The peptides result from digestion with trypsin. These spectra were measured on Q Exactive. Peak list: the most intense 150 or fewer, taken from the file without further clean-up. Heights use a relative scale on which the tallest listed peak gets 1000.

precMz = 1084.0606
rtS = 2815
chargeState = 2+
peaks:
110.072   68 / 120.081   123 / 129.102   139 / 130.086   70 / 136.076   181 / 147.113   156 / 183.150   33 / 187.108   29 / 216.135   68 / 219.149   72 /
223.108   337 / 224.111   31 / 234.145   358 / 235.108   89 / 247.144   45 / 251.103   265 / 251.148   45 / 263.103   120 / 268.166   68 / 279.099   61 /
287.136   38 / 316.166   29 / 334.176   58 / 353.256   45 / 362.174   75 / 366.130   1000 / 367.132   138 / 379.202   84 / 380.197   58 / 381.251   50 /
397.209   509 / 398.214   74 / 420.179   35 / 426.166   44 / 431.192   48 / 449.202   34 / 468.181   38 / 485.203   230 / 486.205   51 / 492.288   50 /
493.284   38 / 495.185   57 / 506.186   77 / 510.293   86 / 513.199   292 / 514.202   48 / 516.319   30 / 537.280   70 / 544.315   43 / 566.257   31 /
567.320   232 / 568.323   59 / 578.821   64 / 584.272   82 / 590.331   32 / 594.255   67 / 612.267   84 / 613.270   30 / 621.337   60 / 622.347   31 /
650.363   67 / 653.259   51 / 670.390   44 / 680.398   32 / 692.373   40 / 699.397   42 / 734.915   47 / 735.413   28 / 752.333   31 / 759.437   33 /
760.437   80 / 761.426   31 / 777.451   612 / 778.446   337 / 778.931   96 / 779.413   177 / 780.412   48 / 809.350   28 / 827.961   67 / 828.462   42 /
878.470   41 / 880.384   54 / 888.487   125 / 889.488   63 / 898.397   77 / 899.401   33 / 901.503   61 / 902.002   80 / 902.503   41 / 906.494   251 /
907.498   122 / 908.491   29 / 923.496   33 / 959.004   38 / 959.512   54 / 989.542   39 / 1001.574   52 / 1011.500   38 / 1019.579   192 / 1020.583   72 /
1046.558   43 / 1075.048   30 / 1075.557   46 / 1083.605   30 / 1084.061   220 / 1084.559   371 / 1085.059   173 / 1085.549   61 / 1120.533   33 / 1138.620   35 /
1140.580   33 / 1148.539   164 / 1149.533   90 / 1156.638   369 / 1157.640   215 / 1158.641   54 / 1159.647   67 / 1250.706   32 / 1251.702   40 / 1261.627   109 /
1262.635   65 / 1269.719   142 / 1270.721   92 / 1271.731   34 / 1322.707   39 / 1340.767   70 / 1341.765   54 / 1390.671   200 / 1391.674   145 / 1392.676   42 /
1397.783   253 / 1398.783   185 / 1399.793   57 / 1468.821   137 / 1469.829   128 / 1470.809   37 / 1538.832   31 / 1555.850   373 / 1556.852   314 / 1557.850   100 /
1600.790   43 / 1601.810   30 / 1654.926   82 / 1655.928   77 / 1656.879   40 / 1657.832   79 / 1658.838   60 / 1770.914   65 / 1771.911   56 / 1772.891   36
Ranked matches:
1. SYDFVSAGAIHIEPIGIYSK - 99%
Elemental formula: C101H151N23O30
Calculated monoisotopic mass: 2166.0997 Da
Intensity explained: 85%
Backbone bonds with an ion: 18 of 19
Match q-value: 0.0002
Peak labels:
110.072 H immonium
120.081 F immonium
129.102 y_1-H2O
130.086 y_1-NH3
136.076 Y immonium
147.113 y_1
187.108 int VS
216.135 y_2-H2O
219.149 int FV-CO
223.108 a_2
224.111 a_2 M+1
234.145 y_2
235.108 int DF-CO
247.144 int FV
251.103 b_2
263.103 int DF
279.099 int YD
287.136 int SAGA
316.166 int FVS-H2O
334.176 int FVS
362.174 int DFV
366.130 b_3
367.132 b_3 M+1
379.202 y_3-H2O
381.251 int PIGI
397.209 y_3
398.214 y_3 M+1
426.166 int YDF
449.202 int DFVS
485.203 a_4
486.205 a_4 M+1
492.288 y_4-H2O
495.185 b_4-H2O
510.293 y_4
513.199 b_4
514.202 b_4 M+1
544.315 int PIGIY
567.320 y_5
568.323 y_5 M+1
578.821 y_10++
584.272 a_5
594.255 b_5-H2O
612.267 b_5
613.270 b_5 M+1
680.398 y_6
699.397 y_13++
734.915 y_14++
735.413 y_14++ M+1
752.333 b_7-H2O
759.437 y_7-H2O
777.451 y_7
809.350 b_8-H2O
827.961 y_16++
828.462 y_16++ M+1
880.384 b_9-H2O
888.487 y_8-H2O
889.488 y_8-H2O M+1
898.397 b_9
899.401 b_9 M+1
901.503 y_17++
902.002 y_17++ M+1
902.503 y_17++ M+2
906.494 y_8
907.498 y_8 M+1
959.004 y_18++
959.512 y_18++ M+1
1001.574 y_9-H2O
1019.579 y_9
1020.583 y_9 M+1
1075.048 p-H2O++
1075.557 p-NH3++
1084.061 p++
1084.559 p++ M+1
1085.059 p++ M+2
1138.620 y_10-H2O
1148.539 b_11
1149.533 b_11 M+1
1156.638 y_10
1157.640 y_10 M+1
1158.641 y_10 M+2
1159.647 y_10 M+3
1251.702 y_11-H2O
1261.627 b_12
1262.635 b_12 M+1
1269.719 y_11
1270.721 y_11 M+1
1271.731 y_11 M+2
1340.767 y_12
1341.765 y_12 M+1
1390.671 b_13
1391.674 b_13 M+1
1392.676 b_13 M+2
1397.783 y_13
1398.783 y_13 M+1
1399.793 y_13 M+2
1468.821 y_14
1469.829 y_14 M+1
1538.832 y_15-NH3
1555.850 y_15
1556.852 y_15 M+1
1557.850 y_15 M+2
1600.790 b_15
1654.926 y_16
1655.928 y_16 M+1
1657.832 b_16
1658.838 b_16 M+1
1770.914 b_17
1771.911 b_17 M+1
Further peaks fit a co-eluting peptide: GPIENDGFSPVEAIAPGVIER [z=2] - b_3 268.166, y_4 516.319, y_6 670.390, y_12 1250.706